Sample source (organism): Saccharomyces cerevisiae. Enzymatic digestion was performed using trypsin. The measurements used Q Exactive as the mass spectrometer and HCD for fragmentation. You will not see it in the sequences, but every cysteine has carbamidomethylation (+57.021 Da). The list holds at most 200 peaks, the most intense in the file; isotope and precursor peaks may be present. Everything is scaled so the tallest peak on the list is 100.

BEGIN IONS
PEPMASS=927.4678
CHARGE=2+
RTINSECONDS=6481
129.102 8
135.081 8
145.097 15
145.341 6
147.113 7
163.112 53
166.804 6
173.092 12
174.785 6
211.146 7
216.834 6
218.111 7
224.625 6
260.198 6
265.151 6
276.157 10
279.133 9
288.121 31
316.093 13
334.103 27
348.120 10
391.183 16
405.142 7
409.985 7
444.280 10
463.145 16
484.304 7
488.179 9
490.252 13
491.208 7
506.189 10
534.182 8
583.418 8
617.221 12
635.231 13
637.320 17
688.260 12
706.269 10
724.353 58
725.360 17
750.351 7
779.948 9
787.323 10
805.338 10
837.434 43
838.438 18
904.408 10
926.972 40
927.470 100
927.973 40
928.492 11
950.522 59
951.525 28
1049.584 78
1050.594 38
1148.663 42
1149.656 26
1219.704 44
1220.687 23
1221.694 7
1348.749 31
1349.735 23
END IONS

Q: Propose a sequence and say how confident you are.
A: TADW[+31.9898]EAVVLISFVDEK
Confidence: high
Alternative assignments: nothing close

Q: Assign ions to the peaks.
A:
y1 +K	147.113
y2 +E	276.157
y3 +D	391.183
y4 +V	490.252
y5 +F	637.320
y6 +S	724.353
y7 +I	837.434
y8 +L	950.522
y9 +V	1049.584
y10 +V	1148.663
y11 +A	1219.704
y12 +E	1348.749
b2 +TA	173.092
b3 +D	288.121
b4 +W[+31.9898]	506.189
b5 +E	635.231
b6 +A	706.269
b7 +V	805.338
b8 +V	904.408
y1-H2O	129.102
b4-H2O	488.179
b5-H2O	617.221
b6-H2O	688.260
b7-H2O	787.323
a2	145.097
precursor²⁺	927.470
internal DW[+31.9898]	334.103
internal W[+31.9898]E	348.120
internal ADW[+31.9898]	405.142
internal DW[+31.9898]E	463.145
internal ADW[+31.9898]E	534.182
y6 13C	725.360
y7 13C	838.438
precursor²⁺ 13C	927.973
y8 13C	951.525
y9 13C	1050.594
y10 13C	1149.656